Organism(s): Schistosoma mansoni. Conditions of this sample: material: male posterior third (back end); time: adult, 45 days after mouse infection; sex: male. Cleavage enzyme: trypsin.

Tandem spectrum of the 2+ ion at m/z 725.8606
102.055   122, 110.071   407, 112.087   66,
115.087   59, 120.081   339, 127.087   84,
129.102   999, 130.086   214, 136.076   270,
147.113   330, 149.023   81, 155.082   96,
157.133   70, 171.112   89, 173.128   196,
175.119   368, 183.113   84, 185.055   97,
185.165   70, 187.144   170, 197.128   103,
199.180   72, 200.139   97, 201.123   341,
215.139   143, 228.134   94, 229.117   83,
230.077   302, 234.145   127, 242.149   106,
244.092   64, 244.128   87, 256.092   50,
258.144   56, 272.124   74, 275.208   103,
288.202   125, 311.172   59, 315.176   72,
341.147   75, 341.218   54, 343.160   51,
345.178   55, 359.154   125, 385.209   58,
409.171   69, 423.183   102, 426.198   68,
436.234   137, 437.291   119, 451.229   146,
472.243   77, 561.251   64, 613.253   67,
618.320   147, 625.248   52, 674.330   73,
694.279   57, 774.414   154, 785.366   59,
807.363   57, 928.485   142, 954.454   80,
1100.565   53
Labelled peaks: {"147.11": "y1 +K", "234.15": "y2 +S", "625.25": "y5 +M[Oxidation]DE", "244.13": "b2 +DK", "359.15": "b3 +D", "472.24": "b4 +L", "129.10": "y1-18", "130.09": "y1-17", "345.18": "y3-18", "561.25": "y5-64", "674.33": "y6-64", "341.15": "b3-18", "102.06": "immonium E"}
Possible peptides:
#1 DKDLLQLM[Oxidation]DESK	90%
Modified residues: oxidation on M8
Calculated mass: 1449.7021 Da
Precursor mass error: +3.1 ppm
Share of listed intensity explained: 28%
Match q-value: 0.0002
Species: Schistosoma mansoni
Neutral mass: 1449.707 Da
Stretches of unproven order: D1-K2, L5-L7, M8-E10